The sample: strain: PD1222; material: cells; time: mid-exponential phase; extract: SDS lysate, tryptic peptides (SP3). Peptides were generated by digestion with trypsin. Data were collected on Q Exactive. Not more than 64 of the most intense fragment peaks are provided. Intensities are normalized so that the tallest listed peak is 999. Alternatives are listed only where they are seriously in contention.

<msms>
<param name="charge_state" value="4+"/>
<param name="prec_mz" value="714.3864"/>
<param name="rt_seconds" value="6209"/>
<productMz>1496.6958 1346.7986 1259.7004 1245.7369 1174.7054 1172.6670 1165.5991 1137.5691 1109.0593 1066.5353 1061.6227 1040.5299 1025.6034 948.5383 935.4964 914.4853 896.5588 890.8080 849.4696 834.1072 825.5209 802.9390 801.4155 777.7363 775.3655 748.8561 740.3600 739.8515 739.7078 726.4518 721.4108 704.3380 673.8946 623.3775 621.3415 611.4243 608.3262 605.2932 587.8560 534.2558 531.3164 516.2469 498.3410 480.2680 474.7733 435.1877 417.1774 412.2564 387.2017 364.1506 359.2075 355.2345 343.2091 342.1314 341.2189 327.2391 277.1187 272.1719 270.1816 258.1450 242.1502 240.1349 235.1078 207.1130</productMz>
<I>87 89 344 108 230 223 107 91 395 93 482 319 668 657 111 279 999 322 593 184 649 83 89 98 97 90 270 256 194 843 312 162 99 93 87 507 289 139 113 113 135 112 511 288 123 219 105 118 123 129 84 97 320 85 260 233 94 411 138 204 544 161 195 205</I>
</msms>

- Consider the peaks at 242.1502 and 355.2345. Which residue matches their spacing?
  The gap comes to 113.0843. The residue that fits is leucine or isoleucine (L/I), residue mass 113.0841.

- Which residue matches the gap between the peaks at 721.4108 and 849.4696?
  That is a gap of 128.0588, so it matches glutamine (Q) (residue mass 128.0586).

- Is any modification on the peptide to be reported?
  No, there is none to report.

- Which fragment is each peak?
  272.17 [y2 +PR], 343.21 [y3 +A], 480.27 [y4 +H], 608.33 [y5 +Q], 721.41 [y6 +L], 849.47 [y7 +Q], 948.54 [y8 +V], 474.77 [y8++], 1061.62 [y9 +L], 531.32 [y9++], 1174.71 [y10 +L], 587.86 [y10++], 1245.74 [y11 +A], 623.38 [y11++], 1346.80 [y12 +T], 673.89 [y12++], 802.94 [y14++ +EE], 1040.53 [y19++], 1109.06 [y20++ +H], 739.71 [y20+++], 1165.60 [y21++ +L], 834.11 [y23+++ +VA], 890.81 [y25+++ +GI], 914.49 [y26+++ +A], 242.15 [b3 +IAG], 355.23 [b4 +I], 327.24 [a4], 270.18 [int GIV], 341.22 [int LVQ]

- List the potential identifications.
  - IAGIVALHGTDAMEETALLVQLQHAPR, 0.99

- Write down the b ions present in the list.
  b3 and b4.

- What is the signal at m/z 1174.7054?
  The peak at m/z 1174.7054 comes from y10, that is, the last 10 residues (LLVQLQHAPR), charge 1+.

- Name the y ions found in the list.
  y2, y3, y4, y5, y6, y7, y8, y9, y10, y11, y12, y14, y19, y20, y21, y23, y25 and y26.